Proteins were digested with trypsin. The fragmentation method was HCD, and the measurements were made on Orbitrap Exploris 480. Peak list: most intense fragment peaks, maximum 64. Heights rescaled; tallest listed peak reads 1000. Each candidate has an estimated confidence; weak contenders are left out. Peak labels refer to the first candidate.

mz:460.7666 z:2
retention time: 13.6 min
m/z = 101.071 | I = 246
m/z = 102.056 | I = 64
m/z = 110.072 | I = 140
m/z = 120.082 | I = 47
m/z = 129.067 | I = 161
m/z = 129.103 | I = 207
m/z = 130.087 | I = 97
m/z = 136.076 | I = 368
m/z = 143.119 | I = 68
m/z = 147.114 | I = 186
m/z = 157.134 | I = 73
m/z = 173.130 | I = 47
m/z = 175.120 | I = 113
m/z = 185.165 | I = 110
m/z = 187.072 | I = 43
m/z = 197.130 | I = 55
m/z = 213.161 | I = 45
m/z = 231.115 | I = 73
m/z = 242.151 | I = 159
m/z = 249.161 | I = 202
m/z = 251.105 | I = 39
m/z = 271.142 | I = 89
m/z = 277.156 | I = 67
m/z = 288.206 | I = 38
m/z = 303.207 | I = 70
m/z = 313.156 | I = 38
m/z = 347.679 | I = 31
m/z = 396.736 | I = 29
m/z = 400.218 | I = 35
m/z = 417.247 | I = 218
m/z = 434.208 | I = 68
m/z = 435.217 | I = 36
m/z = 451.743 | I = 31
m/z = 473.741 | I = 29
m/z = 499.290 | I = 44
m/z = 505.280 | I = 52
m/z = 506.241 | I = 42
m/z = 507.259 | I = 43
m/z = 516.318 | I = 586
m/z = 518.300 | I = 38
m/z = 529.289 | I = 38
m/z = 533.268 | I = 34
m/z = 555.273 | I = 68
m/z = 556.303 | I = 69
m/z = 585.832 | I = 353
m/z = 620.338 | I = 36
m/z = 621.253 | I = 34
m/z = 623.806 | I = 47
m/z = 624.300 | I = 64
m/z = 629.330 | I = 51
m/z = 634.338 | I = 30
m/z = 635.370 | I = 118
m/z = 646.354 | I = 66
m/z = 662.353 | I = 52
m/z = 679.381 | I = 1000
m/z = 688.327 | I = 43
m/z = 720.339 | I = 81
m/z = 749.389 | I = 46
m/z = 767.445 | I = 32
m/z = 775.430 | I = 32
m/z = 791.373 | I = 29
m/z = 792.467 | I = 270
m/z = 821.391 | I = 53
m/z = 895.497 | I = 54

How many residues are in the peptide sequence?
Residue count: 9.

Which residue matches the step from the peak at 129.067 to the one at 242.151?
A residue mass of 113.084, that of leucine or isoleucine (L/I), matches the observed gap of 113.084.

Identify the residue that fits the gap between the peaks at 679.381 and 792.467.
The spacing comes out at 113.086. That corresponds to leucine or isoleucine (L/I), residue mass 113.084.

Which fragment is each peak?
y1 +K 147.114; y3 +GV 303.207; y4 +N 417.247; y5 +V 516.318; y6 +Y 679.381; y7 +L 792.467; y7²⁺ 396.736; b2 +GA 129.067; b3 +L 242.151; y1-H2O 129.103; y1-NH3 130.087; y4-NH3 400.218; y5-NH3 499.290; y6-NH3 662.353; a2 101.071; int(LY-CO) 249.161; int(VNG) 271.142; int(LY) 277.156; int(YVNG) 434.208; imm. Y 136.076

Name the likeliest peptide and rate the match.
{"GALYVNGVK": "very high, 99%"}

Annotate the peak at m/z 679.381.
The peak at m/z 679.381 belongs to y6, i.e. the last 6 residues (YVNGVK), charge 1+.

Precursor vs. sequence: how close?
That is an error of +6.4 ppm, since the calculated m/z is 460.7636.

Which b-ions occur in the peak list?
b2 and b3.